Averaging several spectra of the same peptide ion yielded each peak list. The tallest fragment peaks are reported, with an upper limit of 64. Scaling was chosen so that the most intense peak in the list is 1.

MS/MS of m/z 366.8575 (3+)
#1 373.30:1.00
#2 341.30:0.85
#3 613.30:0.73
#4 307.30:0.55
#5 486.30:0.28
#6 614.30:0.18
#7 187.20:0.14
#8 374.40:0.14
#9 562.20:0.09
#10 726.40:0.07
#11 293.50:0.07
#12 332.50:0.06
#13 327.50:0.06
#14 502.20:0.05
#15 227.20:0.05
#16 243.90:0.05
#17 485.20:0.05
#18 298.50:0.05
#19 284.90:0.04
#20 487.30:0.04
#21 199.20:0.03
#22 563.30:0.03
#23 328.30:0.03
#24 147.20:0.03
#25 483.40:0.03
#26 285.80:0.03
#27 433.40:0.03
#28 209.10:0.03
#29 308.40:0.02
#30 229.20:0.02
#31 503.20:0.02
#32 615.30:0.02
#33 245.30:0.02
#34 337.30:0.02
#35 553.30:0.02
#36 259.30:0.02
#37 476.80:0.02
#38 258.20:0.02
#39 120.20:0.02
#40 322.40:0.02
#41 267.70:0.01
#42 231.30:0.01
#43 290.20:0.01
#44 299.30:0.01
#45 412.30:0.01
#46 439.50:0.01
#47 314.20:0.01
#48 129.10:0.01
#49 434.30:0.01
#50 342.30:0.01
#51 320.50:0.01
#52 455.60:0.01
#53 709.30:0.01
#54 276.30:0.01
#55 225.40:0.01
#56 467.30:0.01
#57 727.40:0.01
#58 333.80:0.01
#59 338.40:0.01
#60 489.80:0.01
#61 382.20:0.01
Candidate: AHEFQIPEK
Estimated probability: 99%
Modified residues: none; Theoretical neutral mass: 1097.5506 Da; Intensity explained: 59%; Bonds covered: 5 of 8; From protein: Hsp70 nucleotide exchange factor fes1 (fes1, O43030); Protein positions: 213-221; Protein's organism: Schizosaccharomyces pombe; Order not shown by the fragments: A1-H2, E3-F4, P7-E8
Fragment matches: {"y1": 147.20, "y3^2": 187.20, "b2": 209.10, "y4^2": 243.90, "b5^2": 307.30, "y3": 373.30, "y3 isotope": 374.40, "b4": 485.20, "y4": 486.30, "y4 isotope": 487.30, "b5": 613.30, "b6": 726.40, "b6 isotope": 727.40}

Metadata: The sample is from Schizosaccharomyces pombe. Tandem mass spectra were obtained by CID. Fragments were measured at unit resolution, so match them within 0.5 m/z.